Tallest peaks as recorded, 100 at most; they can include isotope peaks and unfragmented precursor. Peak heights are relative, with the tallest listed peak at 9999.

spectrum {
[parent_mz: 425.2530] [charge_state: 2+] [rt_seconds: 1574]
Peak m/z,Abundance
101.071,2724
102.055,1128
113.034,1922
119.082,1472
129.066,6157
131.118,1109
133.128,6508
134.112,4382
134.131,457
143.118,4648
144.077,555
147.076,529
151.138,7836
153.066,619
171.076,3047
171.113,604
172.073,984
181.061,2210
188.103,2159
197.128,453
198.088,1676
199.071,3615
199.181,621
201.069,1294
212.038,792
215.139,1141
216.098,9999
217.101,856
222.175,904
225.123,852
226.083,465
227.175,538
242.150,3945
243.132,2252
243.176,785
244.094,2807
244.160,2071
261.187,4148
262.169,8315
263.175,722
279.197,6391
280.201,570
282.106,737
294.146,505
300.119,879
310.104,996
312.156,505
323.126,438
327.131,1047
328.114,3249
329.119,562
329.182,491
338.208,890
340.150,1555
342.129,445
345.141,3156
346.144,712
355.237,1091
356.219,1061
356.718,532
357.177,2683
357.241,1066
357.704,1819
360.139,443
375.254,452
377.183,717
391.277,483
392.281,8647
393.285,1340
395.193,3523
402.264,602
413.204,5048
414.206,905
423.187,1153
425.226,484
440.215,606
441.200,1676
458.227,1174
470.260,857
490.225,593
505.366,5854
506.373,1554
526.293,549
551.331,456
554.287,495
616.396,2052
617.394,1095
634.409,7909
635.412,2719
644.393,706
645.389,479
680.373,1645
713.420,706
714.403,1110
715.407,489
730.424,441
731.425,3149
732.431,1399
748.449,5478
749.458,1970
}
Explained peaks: 151.138 [y1]; 279.197 [y2]; 392.281 [y3]; 505.366 [y4]; 634.409 [y5]; 748.449 [y6]; 216.098 [b2]; 345.141 [b3]; 458.227 [b4]; 133.128 [y1-H2O]; 134.112 [y1-NH3]; 261.187 [y2-H2O]; 262.169 [y2-NH3]; 375.254 [y3-NH3]; 616.396 [y5-H2O]; 731.425 [y6-NH3]; 198.088 [b2-H2O]; 199.071 [b2-NH3]; 327.131 [b3-H2O]; 328.114 [b3-NH3]; 440.215 [b4-H2O]; 441.200 [b4-NH3]; 554.287 [b5-NH3]; 188.103 [a2]; 199.181 [int LL-CO]; 215.139 [int EL-CO]; 225.123 [int EL-H2O]; 226.083 [int NE-H2O]; 227.175 [int LL]; 242.150 [int LQ]; 243.132 [int EL]; 244.094 [int NE]; 338.208 [int ELL-H2O]; 355.237 [int LLQ]; 356.219 [int ELL]; 357.177 [int NEL]; 470.260 [int NELL]; 101.071 [Imm-Q]; 102.055 [Imm-E]; 134.131 [y1-H2O isotope]; 217.101 [b2 isotope]; 263.175 [y2-NH3 isotope]; 280.201 [y2 isotope]; 329.119 [b3-NH3 isotope]; 346.144 [b3 isotope]; 393.285 [y3 isotope]; 506.373 [y4 isotope]; 617.394 [y5-H2O isotope]; 635.412 [y5 isotope]; 732.431 [y6-NH3 isotope]; 749.458 [y6 isotope]
Top candidate: TNELLQK(+4) (99%)
Molecular formula: C36H60[2H]4N10O13
Precursor mass error: +1.1 ppm
Backbone bonds with an ion: 6 of 6
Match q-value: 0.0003
Source protein: Uracil-DNA glycosylase (UNG, P13051)
Residues: 296-302
Observed mass: 848.491 Da
Residues whose order the peaks leave open: none

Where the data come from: The sample was prepared from Homo sapiens. Sample details: strain: HAP1; material: cells; dose: 5 µM; time: 4 hours; extract: diGly (ubiquitin remnant) peptide enrichment. The protease used was trypsin. Mass spectrometer Q Exactive Plus, fragmentation HCD.